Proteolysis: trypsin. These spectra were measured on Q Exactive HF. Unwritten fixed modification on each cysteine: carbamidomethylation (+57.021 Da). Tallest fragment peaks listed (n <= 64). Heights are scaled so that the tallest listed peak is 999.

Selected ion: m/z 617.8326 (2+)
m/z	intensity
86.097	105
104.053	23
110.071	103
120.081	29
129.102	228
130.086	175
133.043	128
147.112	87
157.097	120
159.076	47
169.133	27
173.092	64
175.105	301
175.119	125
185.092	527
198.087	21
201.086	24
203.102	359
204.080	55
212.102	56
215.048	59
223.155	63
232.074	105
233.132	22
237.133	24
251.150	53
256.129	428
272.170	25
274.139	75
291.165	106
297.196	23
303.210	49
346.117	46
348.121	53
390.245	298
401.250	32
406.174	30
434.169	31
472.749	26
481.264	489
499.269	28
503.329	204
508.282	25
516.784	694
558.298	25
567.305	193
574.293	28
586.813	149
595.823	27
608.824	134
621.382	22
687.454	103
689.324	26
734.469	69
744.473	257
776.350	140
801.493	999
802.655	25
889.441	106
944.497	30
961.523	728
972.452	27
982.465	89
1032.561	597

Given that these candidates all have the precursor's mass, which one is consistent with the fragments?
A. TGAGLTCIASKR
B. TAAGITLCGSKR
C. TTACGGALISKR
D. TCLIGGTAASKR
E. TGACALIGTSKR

The peptide is TTACGGALISKR (C). b and y ions matched to peaks: 5 for A, 5 for B, 16 for C, 4 for D and 5 for E.

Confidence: firm, 99%
Marked peaks:
175.119  y1
303.210  y2
390.245  y3
503.329  y4
687.454  y6
744.473  y7
801.493  y8
401.250  y8²⁺
961.523  y9
481.264  y9²⁺
1032.561  y10
516.784  y10²⁺
567.305  y11²⁺
203.102  b2
274.139  b3
434.169  b4
944.497  y9-NH3
472.749  y9-NH3²⁺
558.298  y11-H2O²⁺
185.092  b2-H2O
256.129  b3-H2O
175.105  a2
406.174  a4
608.824  precursor-H2O²⁺
173.092  internal TA
204.080  internal AC-CO
232.074  internal AC
346.117  internal ACGG
86.097  imm(L/I)
133.043  imm(C(cam))
Likely interfering peptide: AEM[+15.9949]LSDQAEAR, 2+, precursor 618.78. Ions: b2 201.086, b3 348.121, y5 574.293, y6 689.324, y7 776.350, y8 889.441